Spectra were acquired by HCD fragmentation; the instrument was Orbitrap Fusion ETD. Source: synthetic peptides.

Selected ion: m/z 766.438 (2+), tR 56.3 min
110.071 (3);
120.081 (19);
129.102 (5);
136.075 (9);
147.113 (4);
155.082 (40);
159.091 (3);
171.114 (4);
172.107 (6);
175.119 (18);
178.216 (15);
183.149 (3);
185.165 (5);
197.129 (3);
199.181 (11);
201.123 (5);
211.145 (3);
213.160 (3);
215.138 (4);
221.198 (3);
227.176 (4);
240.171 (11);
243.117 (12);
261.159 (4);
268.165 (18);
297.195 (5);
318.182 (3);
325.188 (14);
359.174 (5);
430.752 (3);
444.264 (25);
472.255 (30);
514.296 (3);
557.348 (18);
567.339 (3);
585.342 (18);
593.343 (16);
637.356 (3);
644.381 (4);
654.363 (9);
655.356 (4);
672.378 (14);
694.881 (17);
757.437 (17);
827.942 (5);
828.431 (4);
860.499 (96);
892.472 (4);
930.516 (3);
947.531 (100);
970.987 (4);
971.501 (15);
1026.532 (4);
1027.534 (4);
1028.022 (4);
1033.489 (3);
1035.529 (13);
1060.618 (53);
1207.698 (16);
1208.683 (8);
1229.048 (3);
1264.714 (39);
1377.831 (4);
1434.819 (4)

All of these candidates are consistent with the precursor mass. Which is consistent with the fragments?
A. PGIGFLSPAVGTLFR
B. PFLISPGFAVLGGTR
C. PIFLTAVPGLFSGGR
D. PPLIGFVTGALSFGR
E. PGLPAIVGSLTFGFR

Option A: PGIGFLSPAVGTLFR.

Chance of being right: 99%
What each peak is: 175.119 y1, 593.343 y5, 860.499 y8, 430.752 y8^2, 947.531 y9, 1060.618 y10, 1207.698 y11, 1264.714 y12, 1434.819 y14, 155.082 b2, 268.165 b3, 325.188 b4, 472.255 b5, 585.342 b6, 672.378 b7, 930.516 y9-17, 567.339 b6-18, 654.363 b7-18, 240.171 a3, 297.195 a4, 444.264 a5, 557.348 a6, 644.381 a7, 757.437 parent-18^2, 171.114 int. GI, 197.129 int. TL-18, 201.123 int. LS, 215.138 int. TL, 261.159 int. FL, 318.182 int. IGF, 120.081 imm F, 655.356 b7-18 M+1, 1208.683 y11 M+1